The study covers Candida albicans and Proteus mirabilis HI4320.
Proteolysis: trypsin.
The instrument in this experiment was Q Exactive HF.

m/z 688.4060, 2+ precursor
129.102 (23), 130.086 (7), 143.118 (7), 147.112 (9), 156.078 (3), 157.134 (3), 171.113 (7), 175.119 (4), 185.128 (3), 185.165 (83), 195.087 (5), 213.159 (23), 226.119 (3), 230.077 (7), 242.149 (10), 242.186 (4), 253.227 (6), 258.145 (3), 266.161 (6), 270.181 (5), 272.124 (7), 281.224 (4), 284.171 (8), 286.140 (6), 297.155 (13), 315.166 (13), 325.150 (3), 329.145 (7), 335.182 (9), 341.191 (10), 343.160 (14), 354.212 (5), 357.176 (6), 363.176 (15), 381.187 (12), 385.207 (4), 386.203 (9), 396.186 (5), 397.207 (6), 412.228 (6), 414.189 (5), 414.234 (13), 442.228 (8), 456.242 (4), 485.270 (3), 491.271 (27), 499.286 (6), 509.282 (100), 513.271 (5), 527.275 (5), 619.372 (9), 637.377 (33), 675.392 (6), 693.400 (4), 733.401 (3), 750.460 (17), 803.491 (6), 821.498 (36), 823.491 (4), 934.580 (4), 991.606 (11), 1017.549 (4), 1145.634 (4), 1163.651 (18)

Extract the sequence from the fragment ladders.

Given a precursor m/z of 688.4060 and a charge of 2+, the neutral mass equals 1374.797 Da.

y ladder (C-terminus first), start = water + proton (19.018):
y1 147.112: +128.094 = K
y2 284.171: +137.059 = H
y3 341.191: +57.020 = G
y4 412.228: +71.037 = A
y5 509.282: +97.054 = P
y6 637.377: +128.095 = K
y7 750.460: +113.083 = L/I
y8 821.498: +71.038 = A
y9 934.580: +113.082 = L/I
y10 991.606: +57.026 = G
y12 1163.651: +172.045 = a gap that could be D + G
End of the y ladder to MH+: 212.15 = a gap that could be L/I + V

b series, reading in from the N-terminus, initial value a proton (1.007):
b2 213.159: +212.152 = a gap that could be L/I + V
b3 270.181: +57.022 = G
b4 385.207: +115.026 = D
b5 442.228: +57.021 = G

Partial sequence: (212.152 Da)GDGLALKPAGHK. Any L could be I.

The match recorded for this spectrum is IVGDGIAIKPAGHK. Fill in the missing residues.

212.152 = IV (calculated 212.152)
Its calculated mass is 1374.798 Da, and the precursor gives 1374.797.

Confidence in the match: 99%
Peak annotations: y5 = 509.282; a2 = 185.165; y8 = 821.498; y6 = 637.377; y1-H2O = 129.102; b2 = 213.159; y12 = 1163.651; y7 = 750.460; internal-PAGH = 363.176; internal-GDGI = 343.160; a5 = 414.234; y10 = 991.606; y3 = 341.191; internal-GIA = 242.149; y1 = 147.112; y2 = 284.171; b5 = 442.228; internal-GDG = 230.077; internal-VGD = 272.124; y1-NH3 = 130.086; internal-VGDG = 329.145; internal-GI = 171.113; internal-GI-CO = 143.118; y2-H2O = 266.161; y4 = 412.228; internal-DGI = 286.140; internal-DGIA = 357.176; internal-GH = 195.087; internal-KPAG = 354.212; b3 = 270.181; y9 = 934.580; a3 = 242.186; y12-H2O = 1145.634; b4 = 385.207; internal-IA-CO = 157.134; internal-PAG = 226.119; internal-IA = 185.128